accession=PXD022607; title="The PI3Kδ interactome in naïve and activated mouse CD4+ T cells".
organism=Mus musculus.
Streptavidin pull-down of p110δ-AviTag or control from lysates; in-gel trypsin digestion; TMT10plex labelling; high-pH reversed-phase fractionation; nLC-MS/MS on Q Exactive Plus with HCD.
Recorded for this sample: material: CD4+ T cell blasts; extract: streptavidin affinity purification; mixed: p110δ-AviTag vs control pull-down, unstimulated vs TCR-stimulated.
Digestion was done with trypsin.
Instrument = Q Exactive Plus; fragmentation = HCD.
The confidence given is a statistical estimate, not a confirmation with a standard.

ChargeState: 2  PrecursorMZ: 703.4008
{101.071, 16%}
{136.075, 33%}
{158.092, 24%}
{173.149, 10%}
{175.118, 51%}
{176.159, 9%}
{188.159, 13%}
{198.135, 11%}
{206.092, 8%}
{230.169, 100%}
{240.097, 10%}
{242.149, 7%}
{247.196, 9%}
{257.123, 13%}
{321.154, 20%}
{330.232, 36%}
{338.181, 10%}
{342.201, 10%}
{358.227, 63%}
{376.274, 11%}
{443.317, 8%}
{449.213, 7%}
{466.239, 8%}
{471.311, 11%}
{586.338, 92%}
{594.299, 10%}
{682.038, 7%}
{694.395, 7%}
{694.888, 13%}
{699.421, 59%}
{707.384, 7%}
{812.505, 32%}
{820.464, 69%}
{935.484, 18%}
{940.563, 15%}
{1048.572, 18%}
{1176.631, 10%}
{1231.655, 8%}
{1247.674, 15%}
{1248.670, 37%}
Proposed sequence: [+229.1629]-QIDLIQQYR
Estimated probability: 0.99
Close rivals: none in contention
Modifications: a TMT 6/10/11-plex tag on the N-terminus
Calculated mass: 1404.7928 Da
Matched intensity: 83%
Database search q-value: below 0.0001
Protein: Structural maintenance of chromosomes flexible hinge domain-containing protein 1 (Smchd1, Q6P5D8)
Location: 1906-1914
Species: Mus musculus
Observed mass: 1404.787 Da
Peak labels: 175.118: y1, 338.181: y2, 466.239: y3, 594.299: y4, 707.384: y5, 820.464: y6, 935.484: y7, 1048.572: y8, 358.227: b1, 471.311: b2, 586.338: b3, 699.421: b4, 812.505: b5, 940.563: b6, 158.092: y1-NH3, 321.154: y2-NH3, 449.213: y3-NH3, 330.232: a1, 443.317: a2, 694.395: precursor-H2O++, 694.888: precursor-NH3++, 242.149: IQ internal, 257.123: QQ internal, 342.201: IDL internal, 101.071: Q immonium, 136.075: Y immonium, 230.169: tag ion